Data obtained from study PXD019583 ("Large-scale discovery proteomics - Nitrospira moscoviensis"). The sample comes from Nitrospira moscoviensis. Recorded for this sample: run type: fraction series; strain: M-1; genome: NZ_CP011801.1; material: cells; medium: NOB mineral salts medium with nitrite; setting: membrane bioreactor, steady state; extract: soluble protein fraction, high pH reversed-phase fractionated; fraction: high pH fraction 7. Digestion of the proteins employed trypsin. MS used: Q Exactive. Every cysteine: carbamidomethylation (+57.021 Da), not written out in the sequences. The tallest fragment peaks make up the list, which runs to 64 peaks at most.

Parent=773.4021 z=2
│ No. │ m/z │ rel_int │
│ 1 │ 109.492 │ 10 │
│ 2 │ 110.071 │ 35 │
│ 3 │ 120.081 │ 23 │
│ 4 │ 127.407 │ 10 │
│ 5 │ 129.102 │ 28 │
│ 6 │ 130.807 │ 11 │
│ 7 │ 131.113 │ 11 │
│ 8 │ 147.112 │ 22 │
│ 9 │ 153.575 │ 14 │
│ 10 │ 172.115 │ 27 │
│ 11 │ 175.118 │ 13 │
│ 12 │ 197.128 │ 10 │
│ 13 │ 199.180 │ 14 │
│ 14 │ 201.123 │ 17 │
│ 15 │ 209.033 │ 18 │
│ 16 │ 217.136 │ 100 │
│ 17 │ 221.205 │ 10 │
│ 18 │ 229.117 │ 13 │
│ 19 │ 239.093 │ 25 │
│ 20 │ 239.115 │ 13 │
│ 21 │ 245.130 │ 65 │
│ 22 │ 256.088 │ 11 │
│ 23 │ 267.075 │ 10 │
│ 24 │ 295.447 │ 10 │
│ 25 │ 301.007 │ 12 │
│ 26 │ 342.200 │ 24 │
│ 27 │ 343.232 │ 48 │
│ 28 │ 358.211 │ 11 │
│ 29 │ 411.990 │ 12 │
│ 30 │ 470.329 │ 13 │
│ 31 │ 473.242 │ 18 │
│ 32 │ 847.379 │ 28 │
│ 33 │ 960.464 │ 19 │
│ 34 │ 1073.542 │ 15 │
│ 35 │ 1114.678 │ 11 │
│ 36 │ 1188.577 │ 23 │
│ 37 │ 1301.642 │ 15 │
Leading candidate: MLLDLLCQSEPVK (confident)
Mods: only the fixed ones
Theoretical neutral mass: 1544.7942 Da
Matched intensity: 54%
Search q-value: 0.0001
Source protein: Glycosyl transferase family 1 domain-containing protein (NITMOv2_3507, A0A0K2GGE1)
Residues: 342-354
Neutral mass: 1544.790 Da
Peak annotations:
129.102,y(1)-H2O
147.112,y(1)
217.136,a(2)
245.130,b(2)
342.200,internal-LLD
343.232,y(3)
358.211,b(3)
473.242,b(4)
847.379,y(7)
960.464,y(8)
1073.542,y(9)
1188.577,y(10)
1301.642,y(11)